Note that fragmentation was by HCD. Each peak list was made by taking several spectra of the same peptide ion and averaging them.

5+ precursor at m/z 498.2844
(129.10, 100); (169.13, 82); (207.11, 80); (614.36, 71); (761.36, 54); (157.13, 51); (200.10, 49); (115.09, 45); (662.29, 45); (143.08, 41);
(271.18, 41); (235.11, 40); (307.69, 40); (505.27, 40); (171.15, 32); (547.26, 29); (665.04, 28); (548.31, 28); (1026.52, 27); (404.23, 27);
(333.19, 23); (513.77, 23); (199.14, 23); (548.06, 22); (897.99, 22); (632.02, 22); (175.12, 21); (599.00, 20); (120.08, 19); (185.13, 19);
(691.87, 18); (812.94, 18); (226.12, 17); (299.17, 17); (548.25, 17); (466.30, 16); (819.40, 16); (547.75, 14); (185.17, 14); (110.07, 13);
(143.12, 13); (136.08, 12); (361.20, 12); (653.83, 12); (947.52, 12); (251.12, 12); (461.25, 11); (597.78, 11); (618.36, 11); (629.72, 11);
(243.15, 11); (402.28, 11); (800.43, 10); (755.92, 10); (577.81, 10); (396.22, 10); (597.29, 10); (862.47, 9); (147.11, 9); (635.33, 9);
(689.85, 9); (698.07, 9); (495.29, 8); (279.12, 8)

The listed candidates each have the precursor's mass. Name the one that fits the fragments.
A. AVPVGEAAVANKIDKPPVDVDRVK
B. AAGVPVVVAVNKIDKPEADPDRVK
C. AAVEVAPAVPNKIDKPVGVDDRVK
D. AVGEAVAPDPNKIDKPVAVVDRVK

B, i.e. AAGVPVVVAVNKIDKPEADPDRVK. The b and y ion matches total 2 for A, 24 for B, 3 for C and 2 for D.

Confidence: 0.99
Assignments: 115.09 = a2+; 129.10 = y1-H2O+; 143.08 = b2+; 147.11 = y1+; 200.10 = b3+; 271.18 = a4+; 299.17 = b4+; 307.69 = y5++; 396.22 = b5+; 402.28 = y3+; 466.30 = int(PVVVA); 495.29 = b6+; 513.77 = y9++; 577.81 = y10++; 599.00 = y16+++; 614.36 = y5+; 632.02 = y17+++; 635.33 = y11++; 665.04 = y18+++; 691.87 = y12++; 698.07 = y19+++; 755.92 = y13++; 800.43 = y7+; 812.94 = y14++; 862.47 = y15++; 897.99 = y16++; 947.52 = y17++; 1026.52 = y9+